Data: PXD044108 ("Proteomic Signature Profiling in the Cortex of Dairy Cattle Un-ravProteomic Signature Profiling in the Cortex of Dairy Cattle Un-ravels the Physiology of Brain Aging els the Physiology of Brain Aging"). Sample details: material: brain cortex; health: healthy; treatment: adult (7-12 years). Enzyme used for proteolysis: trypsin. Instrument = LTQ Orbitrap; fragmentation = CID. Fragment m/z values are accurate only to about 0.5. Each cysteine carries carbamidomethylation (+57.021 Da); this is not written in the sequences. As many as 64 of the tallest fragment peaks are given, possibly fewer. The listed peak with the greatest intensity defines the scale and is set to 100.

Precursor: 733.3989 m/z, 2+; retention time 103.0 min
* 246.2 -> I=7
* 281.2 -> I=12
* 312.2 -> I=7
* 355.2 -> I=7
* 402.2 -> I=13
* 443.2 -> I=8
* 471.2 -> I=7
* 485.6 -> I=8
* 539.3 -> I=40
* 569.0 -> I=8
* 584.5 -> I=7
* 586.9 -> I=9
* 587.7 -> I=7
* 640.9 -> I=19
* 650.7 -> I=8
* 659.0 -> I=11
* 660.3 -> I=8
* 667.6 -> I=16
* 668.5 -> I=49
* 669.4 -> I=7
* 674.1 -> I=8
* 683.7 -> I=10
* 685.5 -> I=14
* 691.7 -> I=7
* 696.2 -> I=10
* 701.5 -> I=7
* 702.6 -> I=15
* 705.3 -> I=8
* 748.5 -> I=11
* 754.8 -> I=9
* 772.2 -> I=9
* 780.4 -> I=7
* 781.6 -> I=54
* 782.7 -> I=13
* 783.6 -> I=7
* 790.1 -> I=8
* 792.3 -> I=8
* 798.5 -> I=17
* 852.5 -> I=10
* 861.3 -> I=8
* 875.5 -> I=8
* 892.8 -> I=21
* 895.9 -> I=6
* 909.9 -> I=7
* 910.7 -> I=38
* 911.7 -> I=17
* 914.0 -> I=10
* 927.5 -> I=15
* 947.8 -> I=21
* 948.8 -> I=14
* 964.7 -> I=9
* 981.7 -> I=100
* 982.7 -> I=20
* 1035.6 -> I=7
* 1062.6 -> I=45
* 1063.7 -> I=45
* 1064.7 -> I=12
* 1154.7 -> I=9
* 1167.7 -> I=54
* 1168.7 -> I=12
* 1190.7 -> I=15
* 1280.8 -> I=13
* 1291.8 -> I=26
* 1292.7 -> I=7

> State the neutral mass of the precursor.
1464.783 Da, from (m/z − 1.00728) × 2.

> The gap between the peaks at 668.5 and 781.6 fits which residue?
Delta = 113.1; match: leucine or isoleucine (L/I) (residue mass 113.1).

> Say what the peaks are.
312.2 → y2 +HR
539.3 → y4 +NL
668.5 → y5 +E
781.6 → y6 +I
910.7 → y7 +E
981.7 → y8 +A
1167.7 → y9 +W
584.5 → y9^2
1280.8 → y10 +L
640.9 → y10^2
705.3 → y11^2 +K
685.5 → b6
798.5 → b7 +I
927.5 → b8 +E
1154.7 → b10 +NL
1291.8 → b11 +H
696.2 → y11-18^2
281.2 → b3-18
669.4 → y5+i
782.7 → y6+i
911.7 → y7+i
982.7 → y8+i
1168.7 → y9+i
1292.7 → b11+i

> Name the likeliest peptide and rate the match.
1) GKLWAEIENLHR | 0.99